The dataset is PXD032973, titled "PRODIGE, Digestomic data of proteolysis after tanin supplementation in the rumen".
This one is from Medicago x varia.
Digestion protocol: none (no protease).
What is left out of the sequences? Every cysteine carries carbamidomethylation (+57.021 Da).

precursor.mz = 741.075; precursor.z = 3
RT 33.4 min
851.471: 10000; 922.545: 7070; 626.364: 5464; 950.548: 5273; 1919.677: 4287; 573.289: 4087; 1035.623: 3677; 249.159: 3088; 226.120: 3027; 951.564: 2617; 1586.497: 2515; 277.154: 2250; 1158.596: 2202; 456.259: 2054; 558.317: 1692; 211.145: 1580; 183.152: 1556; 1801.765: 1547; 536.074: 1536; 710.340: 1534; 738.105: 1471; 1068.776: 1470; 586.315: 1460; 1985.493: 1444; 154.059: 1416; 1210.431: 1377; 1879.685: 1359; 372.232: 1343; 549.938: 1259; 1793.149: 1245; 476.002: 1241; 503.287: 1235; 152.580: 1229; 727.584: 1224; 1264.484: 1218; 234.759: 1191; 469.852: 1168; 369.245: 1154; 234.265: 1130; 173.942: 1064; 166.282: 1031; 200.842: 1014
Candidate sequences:
  ARLDLGPAGVIPLHTHPGASEL (confidence 90%)
Modified residues: none
Molecular formula: C99H161N29O29
Share of listed intensity explained: 44%
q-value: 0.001
Protein: Germin-like protein (11429465, G7L6U5)
Residues the ladder does not order: A1-D4, L5-G6, P7-G9, P12-T15, P17-L22
Marked peaks: {"226.120": "int. GPA", "456.259": "b4", "573.289": "y6", "586.315": "int. PLHTH", "626.364": "b6", "710.340": "y7", "851.471": "b9", "922.545": "a10", "950.548": "b10", "1158.596": "y11"}